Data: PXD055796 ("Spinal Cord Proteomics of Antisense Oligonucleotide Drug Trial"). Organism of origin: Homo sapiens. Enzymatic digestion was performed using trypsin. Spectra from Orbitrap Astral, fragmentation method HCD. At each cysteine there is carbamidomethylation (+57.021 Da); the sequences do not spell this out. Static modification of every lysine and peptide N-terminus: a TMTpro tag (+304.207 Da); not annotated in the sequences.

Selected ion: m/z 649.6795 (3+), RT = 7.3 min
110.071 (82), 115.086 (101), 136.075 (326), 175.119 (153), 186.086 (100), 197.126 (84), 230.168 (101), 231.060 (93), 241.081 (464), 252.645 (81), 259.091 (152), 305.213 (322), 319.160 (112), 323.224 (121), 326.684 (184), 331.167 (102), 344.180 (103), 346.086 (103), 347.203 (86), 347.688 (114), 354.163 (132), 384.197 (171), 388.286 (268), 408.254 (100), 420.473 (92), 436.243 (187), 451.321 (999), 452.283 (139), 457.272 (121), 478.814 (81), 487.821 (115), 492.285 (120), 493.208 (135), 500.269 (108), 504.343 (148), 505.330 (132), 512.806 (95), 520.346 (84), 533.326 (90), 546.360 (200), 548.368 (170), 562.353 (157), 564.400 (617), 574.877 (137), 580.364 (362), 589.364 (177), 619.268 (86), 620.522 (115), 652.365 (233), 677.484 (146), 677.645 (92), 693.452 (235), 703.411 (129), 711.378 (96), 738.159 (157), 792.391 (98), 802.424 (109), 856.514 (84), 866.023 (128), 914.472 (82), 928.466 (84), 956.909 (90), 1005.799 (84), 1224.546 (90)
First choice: SLM(ox)DSDDDALLK
Reliability: probable, 90%
Could also be: -
Calculated monoisotopic mass: 1946.0164 Da
Mass error: +0.2 ppm
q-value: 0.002
Order not fixed by the main ion series: S1-L2, D4-A9
Peak labels: 451.321: y_1; 564.400: y_2; 305.213: whole tag; 652.365: b_3; 677.484: y_3; 505.330: b_2; 346.086: int DDD